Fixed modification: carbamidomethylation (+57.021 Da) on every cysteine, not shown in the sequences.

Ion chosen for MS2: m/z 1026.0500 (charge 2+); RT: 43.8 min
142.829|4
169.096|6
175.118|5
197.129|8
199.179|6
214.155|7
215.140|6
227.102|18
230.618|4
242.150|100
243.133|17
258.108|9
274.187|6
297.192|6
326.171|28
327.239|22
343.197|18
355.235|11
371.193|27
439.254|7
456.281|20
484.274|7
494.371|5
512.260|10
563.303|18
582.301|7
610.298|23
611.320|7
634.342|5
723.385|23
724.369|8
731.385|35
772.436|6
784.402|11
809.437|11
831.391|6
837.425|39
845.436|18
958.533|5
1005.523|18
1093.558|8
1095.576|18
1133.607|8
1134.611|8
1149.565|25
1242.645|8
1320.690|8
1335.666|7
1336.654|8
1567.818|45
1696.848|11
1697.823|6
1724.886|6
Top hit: AGLLEPEVFHLNPAKSDTI [highly likely, 90%]
Mods: none; Formula: C93H147N23O29; Theoretical neutral mass: 2050.0735 Da; Cleavages seen: 10 of 18; Taxon: Homo sapiens
Fragment annotation: 242.150 = b3, 1567.818 = y14, 731.385 = y7, 326.171 = int(PEV), 610.298 = int(PEVFH), 723.385 = int(PEVFHL), 327.239 = a4, 456.281 = a5, 845.436 = y8, 227.102 = int(EP), 1095.576 = y10, 563.303 = y5, 243.133 = int(LE), 784.402 = y14^2, 355.235 = b4, 809.437 = b8, 1696.848 = y15, 512.260 = int(FHLN), 1093.558 = b10, 1320.690 = b12, 1242.645 = y11, 214.155 = a3, 484.274 = b5, 215.140 = y2-H2O, 297.192 = int(PAK), 169.096 = int(PA), 634.342 = y6, 958.533 = y9

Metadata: Taxon: Homo sapiens. Recorded for this sample: material: lung tissue; clinical group: lung squamous cell carcinoma tumor; method: label-free LC-MS/MS, Q Exactive, basic reversed-phase fractionation; fraction: bRPLC fraction 11. Dissociation method: HCD.